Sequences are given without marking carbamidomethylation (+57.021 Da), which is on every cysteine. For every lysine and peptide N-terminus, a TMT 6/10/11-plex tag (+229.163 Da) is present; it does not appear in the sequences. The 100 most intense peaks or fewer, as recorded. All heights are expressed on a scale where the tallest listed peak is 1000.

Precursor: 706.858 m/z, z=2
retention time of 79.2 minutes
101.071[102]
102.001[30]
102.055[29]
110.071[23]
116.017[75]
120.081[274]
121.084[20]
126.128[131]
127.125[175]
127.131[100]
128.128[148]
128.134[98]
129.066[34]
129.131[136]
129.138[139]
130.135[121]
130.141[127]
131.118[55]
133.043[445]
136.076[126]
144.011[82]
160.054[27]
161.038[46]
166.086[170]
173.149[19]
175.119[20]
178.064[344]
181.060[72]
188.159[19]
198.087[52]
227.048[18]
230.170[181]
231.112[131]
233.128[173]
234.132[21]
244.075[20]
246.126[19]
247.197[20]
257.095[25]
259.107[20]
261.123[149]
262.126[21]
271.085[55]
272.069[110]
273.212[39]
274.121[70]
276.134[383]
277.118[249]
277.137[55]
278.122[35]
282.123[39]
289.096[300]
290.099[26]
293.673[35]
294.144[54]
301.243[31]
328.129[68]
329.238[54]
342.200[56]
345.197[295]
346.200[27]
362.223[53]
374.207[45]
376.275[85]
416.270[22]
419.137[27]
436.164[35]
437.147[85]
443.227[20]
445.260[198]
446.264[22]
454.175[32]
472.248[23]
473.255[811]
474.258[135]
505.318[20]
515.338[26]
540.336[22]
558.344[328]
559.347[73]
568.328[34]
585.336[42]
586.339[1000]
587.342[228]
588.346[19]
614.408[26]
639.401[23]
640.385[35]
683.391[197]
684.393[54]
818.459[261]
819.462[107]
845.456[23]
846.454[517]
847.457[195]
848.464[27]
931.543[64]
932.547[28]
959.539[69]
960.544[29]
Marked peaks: 166.09 is y1 +F, 294.14 is y2 +Q, 454.18 is y3 +C, 345.20 is b1 +D, 473.26 is b2 +Q, 586.34 is b3 +L, 683.39 is b4 +P, 846.45 is b5 +Y, 959.54 is b6 +I, 276.13 is y2-H2O, 277.12 is y2-NH3, 436.16 is y3-H2O, 437.15 is y3-NH3, 568.33 is b3-H2O, 445.26 is a2, 558.34 is a3, 818.46 is a5, 931.54 is a6, 233.13 is int(PY-CO), 246.13 is int(IC-CO), 261.12 is int(PY), 274.12 is int(IC), 289.10 is int(CQ), 374.21 is int(LPY), 101.07 is imm(Q), 120.08 is imm(F), 133.04 is imm(C(cam)), 136.08 is imm(Y), 230.17 is cleaved tag, 126.13 is reporter ion, 127.13 is reporter ion, 127.13 is reporter ion, 128.13 is reporter ion, 128.13 is reporter ion, 129.13 is reporter ion, 129.14 is reporter ion, 130.14 is reporter ion, 130.14 is reporter ion, 121.08 is imm(F) 13C, 234.13 is int(PY-CO) 13C, 262.13 is int(PY) 13C, 277.14 is y2-H2O 13C, 278.12 is y2-NH3 13C, 290.10 is int(CQ) 13C, 346.20 is b1 13C, 446.26 is a2 13C, 474.26 is b2 13C, 559.35 is a3 13C, 587.34 is b3 13C, 588.35 is b3 13C2, 684.39 is b4 13C, 819.46 is a5 13C, 847.46 is b5 13C, 848.46 is b5 13C2, 932.55 is a6 13C, 960.54 is b6 13C
Best match: DQLPYICQF (0.99)
Calculated monoisotopic mass: 1411.7009 Da; Matched intensity: 81%; Backbone bonds with an ion: 8 of 8; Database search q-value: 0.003; Source protein: Tetranectin (CLEC3B, P05452); Organism: Homo sapiens; Cleavage: one end was not made by the enzyme; Order not shown by the fragments: none

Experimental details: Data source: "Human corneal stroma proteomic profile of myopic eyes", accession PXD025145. Sample: Homo sapiens. Sample conditions: run type: fraction series; material: corneal stroma tissue (surgical lenticule); clinical group: myopia; tmt channels: low myopia (3 pools) and high myopia (3 pools); fraction: fraction 5. Proteolytic enzyme: trypsin. The spectra come from Q Exactive, and fragmentation was by HCD.